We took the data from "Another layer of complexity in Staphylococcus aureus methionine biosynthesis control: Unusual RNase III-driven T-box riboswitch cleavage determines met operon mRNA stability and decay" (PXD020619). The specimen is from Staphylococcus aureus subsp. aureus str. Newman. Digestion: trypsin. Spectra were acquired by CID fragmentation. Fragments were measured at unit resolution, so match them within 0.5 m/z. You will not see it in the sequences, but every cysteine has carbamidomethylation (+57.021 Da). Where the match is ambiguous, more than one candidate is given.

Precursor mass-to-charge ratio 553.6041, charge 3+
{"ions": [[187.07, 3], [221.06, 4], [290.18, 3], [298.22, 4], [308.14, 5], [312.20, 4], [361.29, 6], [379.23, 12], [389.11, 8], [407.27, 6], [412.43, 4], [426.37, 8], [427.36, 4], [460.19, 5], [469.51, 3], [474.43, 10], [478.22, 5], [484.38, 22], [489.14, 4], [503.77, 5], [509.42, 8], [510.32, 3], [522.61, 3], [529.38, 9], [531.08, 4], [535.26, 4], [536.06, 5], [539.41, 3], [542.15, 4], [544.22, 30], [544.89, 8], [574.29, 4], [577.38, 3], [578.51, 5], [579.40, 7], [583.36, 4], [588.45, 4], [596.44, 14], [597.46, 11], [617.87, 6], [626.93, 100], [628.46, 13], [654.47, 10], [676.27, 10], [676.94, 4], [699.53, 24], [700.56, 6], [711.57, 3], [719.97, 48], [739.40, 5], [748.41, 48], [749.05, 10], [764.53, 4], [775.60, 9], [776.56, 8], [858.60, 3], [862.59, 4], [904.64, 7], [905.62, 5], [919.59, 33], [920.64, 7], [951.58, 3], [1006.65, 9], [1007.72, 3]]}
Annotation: 484.38 (y(4)+) | 654.47 (y(6)+ +GL) | 578.51 (y(10)++) | 626.93 (y(11)++ +P) | 676.27 (y(12)++ +V) | 719.97 (y(13)++ +S) | 748.41 (y(14)++ +G) | 221.06 (b(2)+ +YG) | 308.14 (b(3)+ +S) | 407.27 (b(4)+ +V) | 588.45 (b(11)++) | 389.11 (b(4)-H2O+) | 379.23 (a(4)+)
Leading candidate: YGSVPHCGFGLGLER(+10) (0.99)
Mods: a heavy SILAC label on R15 | Formula: C67[13C]6H109N17[15N]4O21S | Error: -0.3 ppm | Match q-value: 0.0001 | Protein match: Asparagine--tRNA ligase (asnS, A6QH05) | Species: Staphylococcus aureus | Measured neutral mass: 1657.790 Da | Stretches of unproven order: H6-F9, G10-L11, G12-R15